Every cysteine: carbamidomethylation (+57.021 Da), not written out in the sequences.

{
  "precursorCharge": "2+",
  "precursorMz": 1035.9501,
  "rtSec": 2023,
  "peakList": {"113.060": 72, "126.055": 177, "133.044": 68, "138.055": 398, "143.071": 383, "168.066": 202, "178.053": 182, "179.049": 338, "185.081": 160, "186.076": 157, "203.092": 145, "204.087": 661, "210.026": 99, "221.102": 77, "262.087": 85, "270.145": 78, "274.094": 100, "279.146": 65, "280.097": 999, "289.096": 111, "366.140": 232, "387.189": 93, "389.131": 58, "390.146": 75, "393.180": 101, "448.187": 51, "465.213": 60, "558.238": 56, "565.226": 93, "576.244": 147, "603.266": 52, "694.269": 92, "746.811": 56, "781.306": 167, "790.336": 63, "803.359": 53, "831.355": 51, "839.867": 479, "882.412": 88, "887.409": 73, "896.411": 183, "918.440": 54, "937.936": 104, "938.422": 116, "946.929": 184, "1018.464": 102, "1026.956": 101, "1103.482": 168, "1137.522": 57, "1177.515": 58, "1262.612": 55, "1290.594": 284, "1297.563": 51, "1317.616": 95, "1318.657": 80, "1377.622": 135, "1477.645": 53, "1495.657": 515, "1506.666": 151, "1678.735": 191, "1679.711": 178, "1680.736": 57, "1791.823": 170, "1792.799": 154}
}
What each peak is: Imm-C(cam) 133.044, y1 179.049, y2-H2O 262.087, b3-H2O 270.145, y2 280.097, internal-CQ 289.096, internal-LSEG 387.189, internal-SEGD 389.131, internal-TCQ 390.146, y3 393.180, b4 448.187, b5-H2O 558.238, y5 565.226, b5 576.244, y6 694.269, y7 781.306, y14-H2O++ 803.359, b15-NH3++ 831.355, b15++ 839.867, b16-H2O++ 887.409, b16++ 896.411, b17-H2O++ 937.936, b17-NH3++ 938.422, b17++ 946.929, precursor-H2O++ 1026.956, y10 1137.522, b10 1177.515, b11 1290.594, y11 1297.563, b12 1377.622, y13-H2O 1477.645, y13 1495.657, b13 1506.666, b15 1678.735, b16 1791.823
Peptide call: VSTCQPTCRSLSEGDITC
Confidence: 0.99
Formula: C80H135N25O33S3 | Theoretical neutral mass: 2069.8816 Da | Mass error: +1.9 ppm | Matched intensity: 56% | Cleavages seen: 11 of 17 | Source protein: Mucin-5AC (MUC5AC, P98088) | Position in protein: 714-731 | Precursor neutral mass: 2069.886 Da | Order taken from the database: V1-C4, P6-T7, R9-S10, G14-D15

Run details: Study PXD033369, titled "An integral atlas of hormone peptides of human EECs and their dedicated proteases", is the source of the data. The origin of the sample is Homo sapiens. Sample conditions: genotype: wild type. Prep note: protease digestion skipped. The measurements were made on Orbitrap Exploris 480.